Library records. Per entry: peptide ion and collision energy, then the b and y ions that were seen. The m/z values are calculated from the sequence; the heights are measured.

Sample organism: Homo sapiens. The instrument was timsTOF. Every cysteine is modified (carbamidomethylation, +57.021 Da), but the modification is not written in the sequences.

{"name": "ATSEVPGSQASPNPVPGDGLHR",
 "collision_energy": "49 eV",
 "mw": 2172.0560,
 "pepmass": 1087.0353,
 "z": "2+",
 "peakList": [[1685.835,0.37,"y17"],[1316.671,0.11,"y13"],[1158.601,0.27,"y11"],[1015.469,0.51,"b11"],[947.506,0.56,"y9"],[751.385,0.77,"y7"],[729.341,0.39,"b8"],[488.235,0.47,"b5"],[389.167,1.00,"b4"]]}

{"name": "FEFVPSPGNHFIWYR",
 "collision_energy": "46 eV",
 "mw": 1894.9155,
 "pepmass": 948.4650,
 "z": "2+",
 "peakList": [[1373.675,0.66,"y11"],[1276.622,0.39,"y10"],[1112.516,0.33,"b10"],[1092.537,0.47,"y8"],[921.473,0.65,"y6"],[620.308,0.27,"b5"],[524.262,1.00,"y3"],[523.255,0.98,"b4"],[424.187,0.71,"b3"],[277.118,0.68,"b2"]]}

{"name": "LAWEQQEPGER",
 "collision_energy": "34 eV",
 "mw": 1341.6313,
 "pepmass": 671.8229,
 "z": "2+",
 "peakList": [[1229.555,0.12,"y10"],[1168.527,0.09,"b10"],[1158.517,0.20,"y9"],[972.438,0.38,"y8"],[885.410,0.17,"b7"],[843.396,1.00,"y7"],[756.367,0.16,"b6"],[715.337,0.63,"y6"],[628.309,0.42,"b5"],[587.278,0.39,"y5"],[500.250,0.18,"b4"],[458.236,0.81,"y4"],[371.208,0.21,"b3"],[361.183,0.06,"y3"],[304.162,0.14,"y2"]]}

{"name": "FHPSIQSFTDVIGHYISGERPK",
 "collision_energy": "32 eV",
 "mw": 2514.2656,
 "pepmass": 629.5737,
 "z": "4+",
 "peakList": [[1256.675,0.76,"y11"],[1160.537,0.48,"b10"],[1143.591,0.40,"y10"],[949.510,0.35,"y8"],[944.462,0.40,"b8"],[903.463,0.35,"y16²⁺"],[859.947,0.54,"y15²⁺"],[797.394,0.49,"b7"],[786.447,0.56,"y7"],[786.412,0.70,"y14²⁺"],[735.889,0.73,"y13²⁺"],[715.359,0.23,"b13²⁺"],[710.362,0.39,"b6"],[673.363,0.55,"y6"],[630.306,1.00,"b11²⁺"],[628.841,0.83,"y11²⁺"],[586.331,0.45,"y5"],[582.303,0.45,"b5"],[529.309,0.42,"y4"],[469.219,0.40,"b4"],[399.201,0.83,"b7²⁺"],[285.135,0.68,"b2"]]}

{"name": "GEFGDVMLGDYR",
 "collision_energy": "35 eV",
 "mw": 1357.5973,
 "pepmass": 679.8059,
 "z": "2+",
 "peakList": [[1172.541,0.15,"y10"],[1025.472,0.34,"y9"],[968.451,0.25,"y8"],[853.424,0.10,"y7"],[754.355,1.00,"y6"],[736.297,0.14,"b7"],[623.315,0.49,"y5"],[605.257,0.27,"b6"],[510.231,0.22,"y4"],[506.188,0.26,"b5"],[391.161,0.06,"b4"],[338.182,0.22,"y2"],[334.140,0.16,"b3"]]}

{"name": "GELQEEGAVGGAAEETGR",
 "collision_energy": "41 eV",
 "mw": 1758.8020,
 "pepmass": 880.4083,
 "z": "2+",
 "peakList": [[1074.517,0.81,"y12"],[1017.496,0.68,"y11"],[970.448,0.70,"b10"],[913.426,0.60,"b9"],[847.390,1.00,"y9"],[814.358,0.41,"b8"],[743.321,0.10,"b7"],[662.310,0.27,"y6"],[557.257,0.43,"b5"],[462.231,0.74,"y4"],[300.155,0.68,"b3"]]}

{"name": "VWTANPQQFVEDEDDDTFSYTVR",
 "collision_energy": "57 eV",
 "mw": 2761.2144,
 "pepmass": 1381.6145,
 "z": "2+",
 "peakList": [[1591.639,0.95,"y13"],[1462.597,0.92,"y12"],[1218.527,0.46,"y10"],[1171.589,0.12,"b10"],[1072.521,0.69,"b9"],[988.473,0.72,"y8"],[873.446,1.00,"y7"],[669.336,0.89,"b6"],[572.283,0.45,"b5"],[387.203,0.57,"b3"],[375.235,0.73,"y3"]]}

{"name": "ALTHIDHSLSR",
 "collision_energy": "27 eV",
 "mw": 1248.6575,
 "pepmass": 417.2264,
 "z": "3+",
 "peakList": [[1065.544,0.35,"y9"],[827.437,0.89,"y7"],[714.353,0.57,"y6"],[651.346,0.45,"b6"],[599.326,1.00,"y5"],[536.319,0.28,"b5"],[533.275,0.55,"y9²⁺"],[482.752,0.56,"y8²⁺"],[462.267,0.39,"y4"],[423.235,0.22,"b4"],[414.222,0.50,"y7²⁺"],[375.235,0.25,"y3"],[300.167,0.65,"y5²⁺"],[262.151,0.42,"y2"]]}

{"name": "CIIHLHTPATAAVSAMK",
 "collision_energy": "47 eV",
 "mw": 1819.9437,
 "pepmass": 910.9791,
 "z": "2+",
 "peakList": [[1297.693,0.35,"y13"],[1184.609,0.25,"y12"],[1043.546,0.28,"b9"],[946.503,0.18,"y10"],[774.408,0.37,"b6"],[637.349,0.71,"b5"],[606.328,0.28,"y6"],[524.265,0.41,"b4"],[436.222,0.60,"y4"],[387.206,1.00,"b3"],[349.190,0.29,"y3"]]}

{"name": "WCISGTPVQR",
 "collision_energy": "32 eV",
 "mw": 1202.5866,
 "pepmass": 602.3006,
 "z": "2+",
 "peakList": [[1017.515,0.20,"y9"],[857.484,0.49,"y8"],[744.400,1.00,"y7"],[705.302,0.48,"b6"],[657.368,0.42,"y6"],[600.346,0.26,"y5"],[547.233,0.27,"b4"],[499.299,0.52,"y4"],[347.117,0.23,"b2"]]}

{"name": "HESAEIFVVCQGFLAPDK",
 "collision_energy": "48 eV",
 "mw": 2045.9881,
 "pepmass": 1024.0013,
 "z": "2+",
 "peakList": [[1134.561,0.26,"y10"],[1035.493,0.33,"y9"],[1012.510,0.14,"b9"],[913.441,0.15,"b8"],[875.462,0.32,"y8"],[814.373,0.37,"b7"],[747.404,0.29,"y7"],[667.305,0.58,"b6"],[554.221,0.37,"b5"],[430.230,0.59,"y4"],[359.193,0.82,"y3"],[267.109,1.00,"b2"]]}

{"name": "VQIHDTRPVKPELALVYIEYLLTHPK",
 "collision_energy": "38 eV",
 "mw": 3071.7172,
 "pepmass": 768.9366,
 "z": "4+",
 "peakList": [[1276.694,0.14,"y10"],[1240.717,0.24,"y21²⁺"],[1183.149,0.50,"b20²⁺"],[1113.630,0.09,"y9"],[1101.618,0.42,"b19²⁺"],[1063.617,0.51,"y18²⁺"],[1046.574,0.14,"b9"],[1037.096,0.27,"b18²⁺"],[1000.546,0.32,"y8"],[980.554,0.57,"b17²⁺"],[950.035,0.14,"y16²⁺"],[901.509,0.38,"y15²⁺"],[899.023,0.50,"b16²⁺"],[871.504,0.58,"y7"],[850.453,0.15,"b7"],[849.489,0.43,"b15²⁺"],[792.946,0.24,"b14²⁺"],[757.428,0.57,"b13²⁺"],[708.440,0.50,"y6"],[638.850,0.50,"y10²⁺"],[595.356,0.77,"y5"],[587.838,0.54,"b10²⁺"],[557.319,0.71,"y9²⁺"],[523.791,0.35,"b9²⁺"],[500.777,1.00,"y8²⁺"],[482.272,0.75,"y4"],[436.255,0.95,"y7²⁺"],[341.218,0.52,"b3"],[297.156,0.42,"b5²⁺"]]}